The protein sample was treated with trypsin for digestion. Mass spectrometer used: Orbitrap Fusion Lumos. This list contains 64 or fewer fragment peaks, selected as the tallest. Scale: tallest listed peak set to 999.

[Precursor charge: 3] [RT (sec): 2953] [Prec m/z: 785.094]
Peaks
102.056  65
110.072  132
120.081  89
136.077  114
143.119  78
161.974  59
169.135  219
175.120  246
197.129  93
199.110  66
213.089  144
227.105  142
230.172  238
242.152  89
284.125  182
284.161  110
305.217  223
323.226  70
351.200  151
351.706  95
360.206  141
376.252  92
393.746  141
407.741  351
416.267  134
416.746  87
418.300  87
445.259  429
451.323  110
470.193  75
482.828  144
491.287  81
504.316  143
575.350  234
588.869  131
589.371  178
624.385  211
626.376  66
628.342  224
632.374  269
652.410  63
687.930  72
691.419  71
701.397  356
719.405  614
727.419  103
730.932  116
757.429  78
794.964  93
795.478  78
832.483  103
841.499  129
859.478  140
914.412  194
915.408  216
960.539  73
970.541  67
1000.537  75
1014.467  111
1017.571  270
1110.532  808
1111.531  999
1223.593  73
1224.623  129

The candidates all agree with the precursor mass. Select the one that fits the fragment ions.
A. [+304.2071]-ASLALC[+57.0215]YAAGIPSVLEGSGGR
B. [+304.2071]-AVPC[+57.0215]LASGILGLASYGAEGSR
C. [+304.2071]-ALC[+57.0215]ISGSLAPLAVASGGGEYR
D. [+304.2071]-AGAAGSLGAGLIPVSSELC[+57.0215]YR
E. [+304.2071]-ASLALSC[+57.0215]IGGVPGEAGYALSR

D - [+304.2071]-AGAAGSLGAGLIPVSSELC[+57.0215]YR. How many b and y ions match? 2 for A, 2 for B, 2 for C, 12 for D and 2 for E.

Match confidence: high, 99%
Marked peaks:
mz,ion
175.120,y1
914.412,y7
1110.532,y9
1223.593,y10
376.252,b1
504.316,b3
575.350,b4
632.374,b5
719.405,b6
832.483,b7
960.539,b9
1017.571,b10
701.397,b6-18
242.152,LGA internal
284.161,PVS internal
102.056,immonium E
136.077,immonium Y
305.217,cleaved tag
915.408,y7 isotope
1111.531,y9 isotope